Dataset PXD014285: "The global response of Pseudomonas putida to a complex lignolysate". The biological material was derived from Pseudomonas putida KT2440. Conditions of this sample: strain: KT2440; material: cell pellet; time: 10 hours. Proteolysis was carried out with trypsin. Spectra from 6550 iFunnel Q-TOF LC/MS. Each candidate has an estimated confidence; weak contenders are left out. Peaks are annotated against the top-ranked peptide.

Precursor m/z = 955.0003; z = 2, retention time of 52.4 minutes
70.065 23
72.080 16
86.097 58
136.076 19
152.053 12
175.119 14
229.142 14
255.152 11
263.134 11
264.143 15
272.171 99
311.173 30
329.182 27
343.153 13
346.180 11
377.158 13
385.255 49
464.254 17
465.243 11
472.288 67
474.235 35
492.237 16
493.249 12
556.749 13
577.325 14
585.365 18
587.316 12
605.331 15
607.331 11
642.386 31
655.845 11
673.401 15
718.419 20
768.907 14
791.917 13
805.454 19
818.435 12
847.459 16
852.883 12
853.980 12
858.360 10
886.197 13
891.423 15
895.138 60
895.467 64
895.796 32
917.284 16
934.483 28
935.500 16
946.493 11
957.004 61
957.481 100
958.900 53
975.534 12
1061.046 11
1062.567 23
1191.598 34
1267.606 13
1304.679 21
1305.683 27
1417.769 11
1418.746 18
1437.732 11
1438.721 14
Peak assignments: 175.119 [y1+] | 272.171 [y2+] | 385.255 [y3+] | 472.288 [y4+] | 585.365 [y5+] | 642.386 [y6+] | 805.454 [y7+] | 934.483 [y8+] | 1062.567 [y9+] | 1191.598 [y10+] | 1304.679 [y11+] | 1417.769 [y12+] | 329.182 [b4+] | 492.237 [b5+] | 605.331 [b6+] | 718.419 [b7+] | 847.459 [b8+] | 975.534 [b9+] | 1267.606 [b11+] | 1437.732 [b13+] | 311.173 [b4-H2O+] | 474.235 [b5-H2O+] | 587.316 [b6-H2O+] | 946.493 [parent-NH3++] | 70.065 [immonium P] | 86.097 [immonium L/I] | 136.076 [immonium Y] | 1305.683 [y11+ M+1]
Assignment: GGITYLLEQEYGISLPR
Reliability: near certain, 99%
Monoisotopic mass: 1907.9993 Da
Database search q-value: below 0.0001
From protein: 2-isopropylmalate synthase (leuA, Q88P28)
Location: 386-402
Order taken from the database: G1-T4